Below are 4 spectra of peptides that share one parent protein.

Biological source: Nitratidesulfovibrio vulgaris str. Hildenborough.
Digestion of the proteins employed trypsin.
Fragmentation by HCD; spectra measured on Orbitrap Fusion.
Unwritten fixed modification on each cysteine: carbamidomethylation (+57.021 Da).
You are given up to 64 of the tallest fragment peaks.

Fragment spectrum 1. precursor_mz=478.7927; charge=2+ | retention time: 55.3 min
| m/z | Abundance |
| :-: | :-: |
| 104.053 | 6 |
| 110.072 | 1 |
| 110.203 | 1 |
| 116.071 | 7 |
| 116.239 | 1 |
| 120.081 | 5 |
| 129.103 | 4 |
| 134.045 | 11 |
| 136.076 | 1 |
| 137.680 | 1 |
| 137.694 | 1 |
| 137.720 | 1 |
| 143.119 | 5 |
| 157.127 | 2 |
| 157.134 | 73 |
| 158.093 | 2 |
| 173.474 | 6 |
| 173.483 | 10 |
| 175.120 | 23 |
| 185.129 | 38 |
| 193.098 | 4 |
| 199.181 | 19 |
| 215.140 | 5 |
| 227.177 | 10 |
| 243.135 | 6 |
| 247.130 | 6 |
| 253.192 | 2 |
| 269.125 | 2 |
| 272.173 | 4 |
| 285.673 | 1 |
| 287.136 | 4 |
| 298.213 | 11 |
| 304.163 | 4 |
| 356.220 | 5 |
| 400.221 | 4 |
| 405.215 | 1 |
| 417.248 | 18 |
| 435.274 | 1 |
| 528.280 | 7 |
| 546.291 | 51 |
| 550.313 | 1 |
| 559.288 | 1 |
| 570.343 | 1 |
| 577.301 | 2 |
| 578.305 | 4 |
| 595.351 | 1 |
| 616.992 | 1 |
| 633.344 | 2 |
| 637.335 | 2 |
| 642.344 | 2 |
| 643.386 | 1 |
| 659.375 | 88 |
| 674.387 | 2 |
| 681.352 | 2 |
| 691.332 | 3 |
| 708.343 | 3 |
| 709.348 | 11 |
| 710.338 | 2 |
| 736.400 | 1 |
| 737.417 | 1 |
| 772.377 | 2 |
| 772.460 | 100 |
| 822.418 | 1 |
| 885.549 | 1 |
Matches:
1. AIILEIER (0.99)
Explained peaks: 175.120 (y1) | 304.163 (y2) | 417.248 (y3) | 546.291 (y4) | 659.375 (y5) | 772.460 (y6) | 885.549 (y7) | 185.129 (b2) | 298.213 (b3) | 158.093 (y1-NH3) | 287.136 (y2-NH3) | 400.221 (y3-NH3) | 528.280 (y4-H2O) | 642.344 (y5-NH3) | 157.134 (a2) | 199.181 (int(II-CO)) | 215.140 (int(LE-CO)) | 227.177 (int(II)) | 243.135 (int(LE)) | 356.220 (int(ILE))

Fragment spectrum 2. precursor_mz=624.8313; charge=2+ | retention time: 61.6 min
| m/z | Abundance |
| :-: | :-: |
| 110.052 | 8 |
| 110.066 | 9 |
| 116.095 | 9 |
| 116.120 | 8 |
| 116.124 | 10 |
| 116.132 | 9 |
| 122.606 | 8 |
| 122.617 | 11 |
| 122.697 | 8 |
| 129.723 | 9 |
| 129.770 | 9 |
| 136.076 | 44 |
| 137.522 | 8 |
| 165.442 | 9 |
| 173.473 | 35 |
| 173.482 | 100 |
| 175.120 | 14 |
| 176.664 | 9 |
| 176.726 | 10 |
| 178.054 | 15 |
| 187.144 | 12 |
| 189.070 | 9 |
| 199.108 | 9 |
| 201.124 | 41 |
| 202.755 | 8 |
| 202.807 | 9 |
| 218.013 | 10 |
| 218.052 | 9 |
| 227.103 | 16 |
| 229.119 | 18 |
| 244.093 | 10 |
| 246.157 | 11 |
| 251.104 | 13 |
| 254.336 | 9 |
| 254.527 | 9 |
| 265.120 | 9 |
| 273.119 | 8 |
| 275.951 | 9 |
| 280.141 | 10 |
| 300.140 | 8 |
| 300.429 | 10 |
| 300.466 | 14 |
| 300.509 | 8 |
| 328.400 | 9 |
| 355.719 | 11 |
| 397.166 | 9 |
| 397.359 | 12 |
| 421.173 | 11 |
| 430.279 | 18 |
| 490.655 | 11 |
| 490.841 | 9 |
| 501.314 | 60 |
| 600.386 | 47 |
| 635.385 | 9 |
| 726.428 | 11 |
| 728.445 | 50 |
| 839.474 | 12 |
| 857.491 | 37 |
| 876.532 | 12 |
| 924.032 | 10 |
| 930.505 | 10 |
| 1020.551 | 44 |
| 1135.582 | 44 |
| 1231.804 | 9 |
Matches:
1. IDYEQVAALAR (0.99)
Explained peaks: 175.120 (y1) | 246.157 (y2) | 430.279 (y4) | 501.314 (y5) | 600.386 (y6) | 728.445 (y7) | 857.491 (y8) | 1020.551 (y9) | 1135.582 (y10) | 229.119 (b2) | 839.474 (y8-H2O) | 201.124 (a2) | 421.173 (int(YEQ)) | 136.076 (imm(Y))

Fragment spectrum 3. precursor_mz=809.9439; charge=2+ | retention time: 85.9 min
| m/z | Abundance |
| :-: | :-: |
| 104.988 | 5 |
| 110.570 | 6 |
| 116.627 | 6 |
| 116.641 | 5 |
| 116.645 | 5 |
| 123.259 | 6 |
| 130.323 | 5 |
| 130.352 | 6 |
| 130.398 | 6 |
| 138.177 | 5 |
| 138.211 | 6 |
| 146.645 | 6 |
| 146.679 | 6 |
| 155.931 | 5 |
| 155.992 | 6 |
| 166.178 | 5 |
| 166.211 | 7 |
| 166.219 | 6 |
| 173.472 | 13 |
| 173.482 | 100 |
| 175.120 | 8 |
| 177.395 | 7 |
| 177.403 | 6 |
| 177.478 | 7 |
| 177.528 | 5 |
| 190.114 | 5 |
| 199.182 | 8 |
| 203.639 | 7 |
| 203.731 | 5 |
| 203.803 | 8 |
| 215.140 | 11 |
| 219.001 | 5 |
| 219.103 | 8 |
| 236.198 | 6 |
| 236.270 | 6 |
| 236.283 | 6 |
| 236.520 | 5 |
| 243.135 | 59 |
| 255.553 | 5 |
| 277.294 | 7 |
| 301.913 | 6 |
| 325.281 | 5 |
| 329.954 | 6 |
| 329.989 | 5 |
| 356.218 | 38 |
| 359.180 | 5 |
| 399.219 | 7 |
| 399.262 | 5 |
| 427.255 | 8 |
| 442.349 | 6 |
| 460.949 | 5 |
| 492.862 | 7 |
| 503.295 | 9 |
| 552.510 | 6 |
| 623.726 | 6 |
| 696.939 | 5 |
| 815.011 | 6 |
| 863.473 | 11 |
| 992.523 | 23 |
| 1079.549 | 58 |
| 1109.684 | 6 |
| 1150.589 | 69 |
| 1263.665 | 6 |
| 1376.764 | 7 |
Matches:
1. LELIASENFVSAAVR (0.99)
Explained peaks: 175.120 (y1) | 503.295 (y5) | 863.473 (y8) | 992.523 (y9) | 1079.549 (y10) | 1150.589 (y11) | 1263.665 (y12) | 1376.764 (y13) | 243.135 (b2) | 356.218 (b3) | 215.140 (a2) | 427.255 (int(ELIA))

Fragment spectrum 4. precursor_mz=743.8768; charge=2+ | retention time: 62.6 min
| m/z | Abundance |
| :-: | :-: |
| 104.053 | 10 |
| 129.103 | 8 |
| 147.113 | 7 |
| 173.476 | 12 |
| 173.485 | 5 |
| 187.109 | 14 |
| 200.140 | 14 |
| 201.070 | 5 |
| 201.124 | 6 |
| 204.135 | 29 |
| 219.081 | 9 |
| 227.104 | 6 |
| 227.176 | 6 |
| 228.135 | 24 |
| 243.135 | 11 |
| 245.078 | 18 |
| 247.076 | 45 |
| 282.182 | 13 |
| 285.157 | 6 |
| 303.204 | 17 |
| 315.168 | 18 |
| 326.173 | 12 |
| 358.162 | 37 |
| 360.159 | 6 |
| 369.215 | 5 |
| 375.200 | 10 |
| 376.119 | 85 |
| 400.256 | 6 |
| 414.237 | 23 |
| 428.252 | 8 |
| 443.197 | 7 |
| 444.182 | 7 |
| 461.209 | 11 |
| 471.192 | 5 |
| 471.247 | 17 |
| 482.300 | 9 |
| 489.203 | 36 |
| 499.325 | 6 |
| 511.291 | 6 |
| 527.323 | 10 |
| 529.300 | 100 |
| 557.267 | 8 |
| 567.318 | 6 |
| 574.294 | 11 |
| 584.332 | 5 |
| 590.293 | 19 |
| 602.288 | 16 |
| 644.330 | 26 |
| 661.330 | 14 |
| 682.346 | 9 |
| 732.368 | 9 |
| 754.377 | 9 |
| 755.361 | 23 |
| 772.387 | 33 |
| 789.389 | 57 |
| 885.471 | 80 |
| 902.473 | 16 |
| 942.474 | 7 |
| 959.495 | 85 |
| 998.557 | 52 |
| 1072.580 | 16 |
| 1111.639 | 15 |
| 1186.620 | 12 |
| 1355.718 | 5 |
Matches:
1. MDELLLQDPEVGK (0.99)
Explained peaks: 147.113 (y1) | 204.135 (y2) | 303.204 (y3) | 529.300 (y5) | 644.330 (y6) | 772.387 (y7) | 885.471 (y8) | 998.557 (y9) | 1111.639 (y10) | 1355.718 (y12) | 247.076 (b2) | 376.119 (b3) | 489.203 (b4) | 602.288 (b5) | 129.103 (y1-H2O) | 187.109 (y2-NH3) | 414.237 (y4-H2O) | 511.291 (y5-H2O) | 754.377 (y7-H2O) | 755.361 (y7-NH3) | 471.192 (b4-H2O) | 219.081 (a2) | 461.209 (a4) | 574.294 (a5) | 227.104 (int(PE)) | 227.176 (int(LL)) | 243.135 (int(EL)) | 245.078 (int(DE)) | 326.173 (int(PEV)) | 358.162 (int(DEL)) | 471.247 (int(DELL)) | 104.053 (imm(M))
Probably mixed in: VSLNIGLGAASQNNK (2+, m/z 743.40): 375.200 (y3) | 527.323 (b5) | 590.293 (y5) | 661.330 (y6) | 732.368 (y7) | 789.389 (y8) | 902.473 (y9) | 959.495 (y10) | 1072.580 (y11) | 1186.620 (y12)

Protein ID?
Serine hydroxymethyltransferase (glyA, Q72CT0).

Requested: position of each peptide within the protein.
MDELLLQDPEVGK (1-13), AIILEIER (14-21), LELIASENFVSAAVR (26-40), IDYEQVAALAR (150-160).

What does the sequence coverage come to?
They cover 11% of the protein, 47 of its 412 residues.